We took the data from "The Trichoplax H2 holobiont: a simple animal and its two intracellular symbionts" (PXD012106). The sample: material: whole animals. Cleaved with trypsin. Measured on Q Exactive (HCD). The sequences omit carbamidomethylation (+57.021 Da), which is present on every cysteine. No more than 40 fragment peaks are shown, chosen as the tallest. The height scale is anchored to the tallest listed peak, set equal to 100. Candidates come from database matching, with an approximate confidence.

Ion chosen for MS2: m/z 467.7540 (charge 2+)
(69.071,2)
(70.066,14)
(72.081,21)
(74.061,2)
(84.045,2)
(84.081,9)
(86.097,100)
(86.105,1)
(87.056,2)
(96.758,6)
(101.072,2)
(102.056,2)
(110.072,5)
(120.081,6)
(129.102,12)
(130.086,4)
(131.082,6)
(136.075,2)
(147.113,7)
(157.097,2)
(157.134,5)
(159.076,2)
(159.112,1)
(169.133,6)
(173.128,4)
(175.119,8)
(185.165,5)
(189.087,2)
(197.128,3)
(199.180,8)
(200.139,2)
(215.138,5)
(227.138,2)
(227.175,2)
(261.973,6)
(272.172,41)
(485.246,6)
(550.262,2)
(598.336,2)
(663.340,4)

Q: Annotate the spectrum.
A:
86.097	L/I immonium
272.172	y2
70.066	P immonium
175.119	y1
199.180	int(II-CO)
131.082	a2
663.340	b6
159.076	b2
550.262	y4
136.075	Y immonium
227.175	int(II)

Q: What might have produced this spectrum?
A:
  SAIIYDPR, probability 95%

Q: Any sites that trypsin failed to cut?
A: Missed sites: 0.

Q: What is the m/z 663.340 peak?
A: Ion b6 is the peak at m/z 663.340: the first 6 residues (SAIIYD), charge 1+.

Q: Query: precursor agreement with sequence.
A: The m/z should be 467.7533 in theory, so the error is +1.6 ppm.